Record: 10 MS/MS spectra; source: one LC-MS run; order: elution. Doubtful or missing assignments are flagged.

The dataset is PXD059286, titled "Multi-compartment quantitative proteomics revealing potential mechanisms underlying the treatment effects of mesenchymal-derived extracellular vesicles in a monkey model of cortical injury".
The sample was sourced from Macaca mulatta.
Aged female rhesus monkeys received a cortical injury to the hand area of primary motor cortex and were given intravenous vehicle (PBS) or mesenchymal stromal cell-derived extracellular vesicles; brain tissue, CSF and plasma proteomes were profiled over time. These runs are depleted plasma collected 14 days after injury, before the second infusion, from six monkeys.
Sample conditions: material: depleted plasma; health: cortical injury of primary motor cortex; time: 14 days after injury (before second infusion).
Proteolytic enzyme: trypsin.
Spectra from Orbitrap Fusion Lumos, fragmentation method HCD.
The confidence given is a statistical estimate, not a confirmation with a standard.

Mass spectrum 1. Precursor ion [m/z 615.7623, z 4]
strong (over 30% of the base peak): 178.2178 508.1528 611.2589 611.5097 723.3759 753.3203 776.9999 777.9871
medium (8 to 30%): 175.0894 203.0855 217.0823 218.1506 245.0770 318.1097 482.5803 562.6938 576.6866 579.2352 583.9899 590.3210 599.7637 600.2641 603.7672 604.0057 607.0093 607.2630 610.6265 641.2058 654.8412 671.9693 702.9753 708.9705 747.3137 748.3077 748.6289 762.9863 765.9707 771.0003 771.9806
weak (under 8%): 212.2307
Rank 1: unidentified

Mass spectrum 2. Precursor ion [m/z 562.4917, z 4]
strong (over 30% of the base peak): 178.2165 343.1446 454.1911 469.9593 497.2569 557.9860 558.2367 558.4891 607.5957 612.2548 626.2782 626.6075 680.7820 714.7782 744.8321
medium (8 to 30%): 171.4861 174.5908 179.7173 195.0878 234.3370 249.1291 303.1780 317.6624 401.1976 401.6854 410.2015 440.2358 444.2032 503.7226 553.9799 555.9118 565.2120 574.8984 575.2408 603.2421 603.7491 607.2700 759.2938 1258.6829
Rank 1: C[+57.0215]N[-17.0265]LGHGHKHEC[+57.0215]DQGHGHQR (fair)
Peak identities:
y2: 303.18
y3: 440.24
y4: 497.26
y4²⁺: 249.13
y5²⁺: 317.66
y7²⁺: 410.20
y10²⁺: 612.25
y11²⁺: 680.78
y11³⁺: 454.19
y12²⁺: 744.83
y15³⁺: 607.27
y16³⁺: 626.28
y16⁴⁺: 469.96
b5: 565.21
b7: 759.29
b8²⁺: 444.20
b12²⁺: 714.78
b16³⁺: 603.24
y7-NH3²⁺: 401.69
y10-NH3²⁺: 603.75
b9-H2O²⁺: 503.72
a3: 343.14
prec-H2O⁴⁺: 557.99
prec-NH3⁴⁺: 558.24
internal GH: 195.09
prec-NH3⁴⁺ 13C: 558.49
y16³⁺ 13C: 626.61

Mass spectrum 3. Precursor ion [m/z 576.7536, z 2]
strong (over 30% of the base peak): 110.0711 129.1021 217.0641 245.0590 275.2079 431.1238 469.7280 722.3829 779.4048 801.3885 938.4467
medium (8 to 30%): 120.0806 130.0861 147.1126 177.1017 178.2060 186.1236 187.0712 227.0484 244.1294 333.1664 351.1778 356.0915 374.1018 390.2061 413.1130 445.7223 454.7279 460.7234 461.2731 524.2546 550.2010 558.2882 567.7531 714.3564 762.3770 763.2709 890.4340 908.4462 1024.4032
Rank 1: C[+39.9949]TEGFNADKK (fair)
Peak identities:
y1: 147.11
y2: 275.21
y4: 461.27
y6: 722.38
y7: 779.40
y7²⁺: 390.21
y8: 908.45
y8²⁺: 454.73
b2: 245.06
b3: 374.10
b4: 431.12
b7: 763.27
y1-H2O: 129.10
y1-NH3: 130.09
y5-NH3: 558.29
y7-NH3: 762.38
y8-H2O: 890.43
y8-H2O²⁺: 445.72
b2-H2O: 227.05
b3-H2O: 356.09
b4-H2O: 413.11
a2: 217.06
prec-H2O²⁺: 567.75
internal EG: 187.07
internal DK: 244.13
imm. F: 120.08

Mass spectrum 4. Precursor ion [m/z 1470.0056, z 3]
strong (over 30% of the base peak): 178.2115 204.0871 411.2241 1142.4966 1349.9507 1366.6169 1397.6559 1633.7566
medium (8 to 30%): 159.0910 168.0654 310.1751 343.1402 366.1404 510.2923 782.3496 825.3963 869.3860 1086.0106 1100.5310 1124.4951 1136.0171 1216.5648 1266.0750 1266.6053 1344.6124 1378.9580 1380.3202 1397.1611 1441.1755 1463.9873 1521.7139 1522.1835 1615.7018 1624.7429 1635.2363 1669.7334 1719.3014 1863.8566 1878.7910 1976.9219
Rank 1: WSSPPQC[+57.0215]EGLPC[+57.0215]KSPPEISHGVVAHTSDSYQYGEEVTYK selected as M+1 (tentative)
Peak identities:
y2: 310.18
y3: 411.22
y4: 510.29
y7: 825.40
y11: 1366.62
y14: 1669.73
y17: 1976.92
y25²⁺: 1397.16
b10: 1142.50
y29-NH3²⁺: 1624.74
b3-H2O: 343.14
b10-H2O: 1124.50
prec-NH3³⁺: 1463.99
imm. W: 159.09
y25²⁺ 13C: 1397.66

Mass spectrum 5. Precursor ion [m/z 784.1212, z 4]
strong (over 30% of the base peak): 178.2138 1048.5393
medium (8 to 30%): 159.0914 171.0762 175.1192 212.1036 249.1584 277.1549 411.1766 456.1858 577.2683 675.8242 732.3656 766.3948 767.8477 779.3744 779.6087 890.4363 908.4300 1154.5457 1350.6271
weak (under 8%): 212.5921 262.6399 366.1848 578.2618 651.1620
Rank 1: WSHPPSC[+57.0215]IKTDC[+57.0215]LSLPSFENAKPM[+15.9949]GEK selected as M+1 (tentative)
Peak identities:
y5: 577.27
y8: 890.44
y12: 1350.63
y12²⁺: 675.82
y13²⁺: 732.37
b3: 411.18
prec-H2O⁴⁺: 779.37
prec-NH3⁴⁺: 779.61
imm. W: 159.09

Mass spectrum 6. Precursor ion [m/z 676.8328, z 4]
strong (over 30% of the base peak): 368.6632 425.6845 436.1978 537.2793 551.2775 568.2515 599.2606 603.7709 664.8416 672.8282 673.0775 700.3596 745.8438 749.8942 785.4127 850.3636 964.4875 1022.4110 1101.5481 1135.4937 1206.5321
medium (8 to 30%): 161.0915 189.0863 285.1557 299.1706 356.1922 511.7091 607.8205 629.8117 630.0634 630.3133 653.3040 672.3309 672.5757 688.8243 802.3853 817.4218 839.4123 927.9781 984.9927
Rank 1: TSPDRIFFHLNAVALGDGGHYTC[+57.0215]R (firm)
Peak identities:
y3: 436.20
y4: 599.26
y5²⁺: 368.66
y7: 850.36
y7²⁺: 425.68
y9: 1022.41
y9²⁺: 511.71
y10: 1135.49
y10²⁺: 568.25
y11: 1206.53
y11²⁺: 603.77
y12²⁺: 653.30
y13²⁺: 688.82
y14²⁺: 745.84
y15²⁺: 802.39
y22³⁺: 839.41
y22⁴⁺: 629.81
b2: 189.09
b7: 817.42
b8: 964.49
b9: 1101.55
b9²⁺: 551.28
b10²⁺: 607.82
b11²⁺: 664.84
b12²⁺: 700.36
b13²⁺: 749.89
b14²⁺: 785.41
b17²⁺: 927.98
b19²⁺: 984.99
a2: 161.09
prec-H2O⁴⁺: 672.33
prec-NH3⁴⁺: 672.58
internal NAV: 285.16
internal LNA: 299.17
internal NAVA: 356.19
y22⁴⁺ 13C: 630.06
y22⁴⁺ 13C2: 630.31
prec-NH3⁴⁺ 13C: 672.83
prec-NH3⁴⁺ 13C2: 673.08

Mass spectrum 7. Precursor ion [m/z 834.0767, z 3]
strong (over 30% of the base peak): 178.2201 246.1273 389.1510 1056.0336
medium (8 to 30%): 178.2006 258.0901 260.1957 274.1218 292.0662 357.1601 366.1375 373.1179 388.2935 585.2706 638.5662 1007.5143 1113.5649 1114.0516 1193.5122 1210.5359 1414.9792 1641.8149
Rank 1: C[+57.0215]LDPC[+57.0215]VISQEMMEKYNIKLK selected as M+1 (good)
Peak identities:
y2: 260.20
y3: 388.29
y13: 1641.81
y16²⁺: 1007.51
y17²⁺: 1056.03
y18²⁺: 1113.56
b2: 274.12
b3: 389.15
a2: 246.13
internal PC[+57.0215]: 258.09
internal PC[+57.0215]V: 357.16
internal DPC[+57.0215]: 373.12

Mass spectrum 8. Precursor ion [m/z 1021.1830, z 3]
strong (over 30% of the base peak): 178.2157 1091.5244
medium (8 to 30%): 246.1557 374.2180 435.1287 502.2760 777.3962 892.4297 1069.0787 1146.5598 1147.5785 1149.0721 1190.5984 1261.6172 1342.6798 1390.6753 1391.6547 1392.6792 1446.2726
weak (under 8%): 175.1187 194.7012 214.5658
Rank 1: ALVQAQHPDWPVTQVEAVAQDQFQGAAR selected as M+1 (good)
Peak identities:
y1: 175.12
y2: 246.16
y4: 374.22
y5: 502.28
y7: 777.40
y8: 892.43
y10: 1091.52
y11: 1190.60
y12: 1261.62
y13: 1390.68
b10: 1146.56
b12: 1342.68

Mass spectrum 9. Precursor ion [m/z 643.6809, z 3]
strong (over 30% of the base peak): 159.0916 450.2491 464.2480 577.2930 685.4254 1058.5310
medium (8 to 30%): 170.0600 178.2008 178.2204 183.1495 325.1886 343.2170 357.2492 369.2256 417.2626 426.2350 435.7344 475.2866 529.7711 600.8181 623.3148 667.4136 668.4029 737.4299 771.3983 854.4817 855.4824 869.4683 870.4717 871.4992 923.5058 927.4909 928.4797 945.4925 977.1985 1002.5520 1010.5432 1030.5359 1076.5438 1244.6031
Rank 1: RFIC[+57.0215]PLT[-18.0106]GMWPINTLK (tentative)
Peak identities:
y4: 475.29
y6: 685.43
y6²⁺: 343.22
y7: 871.50
y8: 1002.55
b3: 417.26
b4: 577.29
b7: 870.47
b7²⁺: 435.73
b8: 927.49
b8²⁺: 464.25
b9: 1058.53
b9²⁺: 529.77
b10: 1244.60
y6-H2O: 667.41
y6-NH3: 668.40
y7-NH3: 854.48
a9: 1030.54
internal PIN: 325.19
internal PINT: 426.24
imm. W: 159.09
y7-NH3 13C: 855.48

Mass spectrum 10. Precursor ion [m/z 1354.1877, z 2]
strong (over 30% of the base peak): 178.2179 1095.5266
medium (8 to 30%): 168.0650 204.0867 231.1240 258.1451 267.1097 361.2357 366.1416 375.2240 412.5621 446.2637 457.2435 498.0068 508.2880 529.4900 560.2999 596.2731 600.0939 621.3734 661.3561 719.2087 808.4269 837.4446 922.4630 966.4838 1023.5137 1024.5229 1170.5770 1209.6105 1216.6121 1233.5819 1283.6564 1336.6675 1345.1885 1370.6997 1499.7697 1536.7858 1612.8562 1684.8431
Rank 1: LKHELTDEELQSLFTNFTNAVEK selected as M+1 (firm)
Peak identities:
y3: 375.22
y4: 446.26
y5: 560.30
y6: 661.36
y7: 808.43
y8: 922.46
y9: 1023.51
y10: 1170.58
y11: 1283.66
y12: 1370.70
b4: 508.29
b5: 621.37
b7: 837.44
b8: 966.48
b9: 1095.53
b11: 1336.67
b13: 1536.79
y2-H2O: 258.15
b3-H2O: 361.24
prec-NH3²⁺: 1345.19
internal HE: 267.11
y9 13C: 1024.52